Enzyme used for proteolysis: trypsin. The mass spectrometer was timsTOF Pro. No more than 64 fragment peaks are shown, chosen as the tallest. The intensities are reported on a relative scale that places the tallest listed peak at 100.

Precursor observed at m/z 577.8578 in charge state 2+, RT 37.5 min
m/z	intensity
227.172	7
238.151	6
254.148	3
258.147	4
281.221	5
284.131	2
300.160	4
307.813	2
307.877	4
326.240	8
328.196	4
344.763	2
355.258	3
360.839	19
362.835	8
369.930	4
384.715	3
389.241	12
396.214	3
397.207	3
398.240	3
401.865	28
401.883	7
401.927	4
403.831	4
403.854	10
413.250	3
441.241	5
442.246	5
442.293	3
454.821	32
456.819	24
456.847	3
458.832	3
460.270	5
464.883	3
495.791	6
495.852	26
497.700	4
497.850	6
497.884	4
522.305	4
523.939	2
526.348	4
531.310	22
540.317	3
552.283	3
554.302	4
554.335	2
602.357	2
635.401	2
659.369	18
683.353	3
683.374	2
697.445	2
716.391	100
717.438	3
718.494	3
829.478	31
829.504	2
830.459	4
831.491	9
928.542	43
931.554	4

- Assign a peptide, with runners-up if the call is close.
  LIVLGGAAAIEK, probability 99%

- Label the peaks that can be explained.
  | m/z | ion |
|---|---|
| 389.241 | y3 |
| 460.270 | y4 |
| 531.310 | y5 |
| 602.357 | y6 |
| 659.369 | y7 |
| 716.391 | y8 |
| 829.478 | y9 |
| 928.542 | y10 |
| 227.172 | b2 |
| 326.240 | b3 |
| 258.147 | y2-H2O |